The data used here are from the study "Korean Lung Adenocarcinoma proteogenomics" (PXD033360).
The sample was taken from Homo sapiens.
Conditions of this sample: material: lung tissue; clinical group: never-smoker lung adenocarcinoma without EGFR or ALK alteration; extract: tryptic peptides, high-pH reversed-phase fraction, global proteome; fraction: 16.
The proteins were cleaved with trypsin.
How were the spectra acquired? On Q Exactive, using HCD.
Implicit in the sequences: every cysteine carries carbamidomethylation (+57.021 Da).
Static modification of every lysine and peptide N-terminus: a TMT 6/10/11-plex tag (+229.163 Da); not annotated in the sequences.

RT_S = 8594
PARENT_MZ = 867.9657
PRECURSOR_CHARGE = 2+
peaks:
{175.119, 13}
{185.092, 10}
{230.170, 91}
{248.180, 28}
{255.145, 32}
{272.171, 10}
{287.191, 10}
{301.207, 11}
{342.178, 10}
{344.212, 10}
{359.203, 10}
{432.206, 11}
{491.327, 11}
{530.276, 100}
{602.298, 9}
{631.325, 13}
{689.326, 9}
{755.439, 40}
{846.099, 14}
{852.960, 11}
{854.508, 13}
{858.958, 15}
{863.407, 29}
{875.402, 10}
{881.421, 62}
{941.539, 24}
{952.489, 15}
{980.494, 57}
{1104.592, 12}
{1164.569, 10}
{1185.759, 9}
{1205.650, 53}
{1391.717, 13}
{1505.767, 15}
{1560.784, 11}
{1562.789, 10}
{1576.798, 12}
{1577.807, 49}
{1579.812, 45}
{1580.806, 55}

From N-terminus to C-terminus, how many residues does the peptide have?
The peptide is 15 residues long.

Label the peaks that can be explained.
530.276 [b4]; 230.170 [intact tag]; 881.421 [b7]; 980.494 [b8]; 1205.650 [y11]; 755.439 [y7]; 255.145 [y2-NH3]; 863.407 [b7-H2O]; 941.539 [y9]; 858.958 [p-H2O++]; 952.489 [a8]; 854.508 [y8]; 1391.717 [y13]; 175.119 [y1]; 631.325 [b5]; 185.092 [internal PS]; 287.191 [b1]; 344.212 [b2]; 272.171 [y2]; 342.178 [y3-NH3]; 359.203 [y3]; 1164.569 [b10]

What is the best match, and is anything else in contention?
GGADTYSVPSVLSPR (confidence 99%)

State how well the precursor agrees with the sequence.
Error +1.0 ppm vs. calculated m/z 867.9648.